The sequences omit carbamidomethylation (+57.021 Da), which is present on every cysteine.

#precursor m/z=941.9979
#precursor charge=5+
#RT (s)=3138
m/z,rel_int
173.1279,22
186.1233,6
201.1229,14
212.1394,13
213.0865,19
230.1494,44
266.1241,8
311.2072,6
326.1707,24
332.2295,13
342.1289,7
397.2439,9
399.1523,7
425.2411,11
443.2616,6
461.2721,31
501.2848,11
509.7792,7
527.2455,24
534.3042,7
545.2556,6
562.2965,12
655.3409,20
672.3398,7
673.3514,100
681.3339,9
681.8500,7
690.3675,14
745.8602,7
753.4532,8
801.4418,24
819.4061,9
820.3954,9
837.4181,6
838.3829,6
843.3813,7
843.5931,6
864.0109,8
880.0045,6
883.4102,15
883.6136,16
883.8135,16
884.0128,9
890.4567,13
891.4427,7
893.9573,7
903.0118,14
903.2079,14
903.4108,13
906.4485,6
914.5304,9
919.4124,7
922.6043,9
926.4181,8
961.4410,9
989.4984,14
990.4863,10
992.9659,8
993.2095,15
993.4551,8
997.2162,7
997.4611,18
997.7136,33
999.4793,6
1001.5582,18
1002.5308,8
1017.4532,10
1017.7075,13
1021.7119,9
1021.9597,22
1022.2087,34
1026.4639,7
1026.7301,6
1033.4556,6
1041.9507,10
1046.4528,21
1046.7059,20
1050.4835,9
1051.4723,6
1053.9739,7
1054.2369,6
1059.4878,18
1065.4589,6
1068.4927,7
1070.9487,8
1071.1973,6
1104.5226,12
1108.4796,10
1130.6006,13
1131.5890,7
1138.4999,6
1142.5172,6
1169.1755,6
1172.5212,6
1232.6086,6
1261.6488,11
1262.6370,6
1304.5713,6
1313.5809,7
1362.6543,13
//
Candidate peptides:
1) VTKPDLVHQEAVDKEES(+79.97)YES(+79.97)S(+79.97)GEHES(+79.97)LTMESLKPDEGKK [doubtful, 25%]
2) VTKPDLVHQEAVDKEES(+79.97)Y(+79.97)ES(+79.97)SGEHES(+79.97)LTMESLKPDEGKK [doubtful, 20%]
3) VTKPDLVHQEAVDKEES(+79.97)Y(+79.97)ESS(+79.97)GEHES(+79.97)LTMESLKPDEGKK [doubtful, 15%]
4) VTKPDLVHQEAVDKEESY(+79.97)ES(+79.97)S(+79.97)GEHES(+79.97)LTMESLKPDEGKK [doubtful, 10%]
The fragments leave the site open.
Fragment ions, assuming the first: a2 = 173.1279, b2 = 201.1229, b3-18 = 311.2072, internal PDL = 326.1707, y3 = 332.2295, internal PDE = 342.1289, internal PDEG = 399.1523, internal PDLV = 425.2411, y4-18 = 443.2616, y4 = 461.2721, y9(2+) = 501.2848, b9(2+) = 509.7792, internal PDEGK = 527.2455, internal PDLVH = 562.2965, y6-18 = 655.3409, y6 = 673.3514, y12(2+) = 681.8500, b7 = 753.4532, y7 = 801.4418, y15-98(2+) = 837.4181, y8 = 914.5304, b17(2+) = 993.4551, y9 = 1001.5582, y10 = 1130.6006, y11 = 1261.6488

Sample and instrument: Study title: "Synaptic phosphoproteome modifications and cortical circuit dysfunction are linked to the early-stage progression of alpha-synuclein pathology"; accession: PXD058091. The sample originates from Mus musculus. Sample details: strain: C57; material: sensorimotor cortex homogenate; treatment: alpha-synuclein preformed fibrils; time: 3 months post-injection; extract: phosphopeptide enrichment (PolyMAC). The peptides result from digestion with trypsin. Mass spectrometer Orbitrap Fusion Lumos, fragmentation HCD.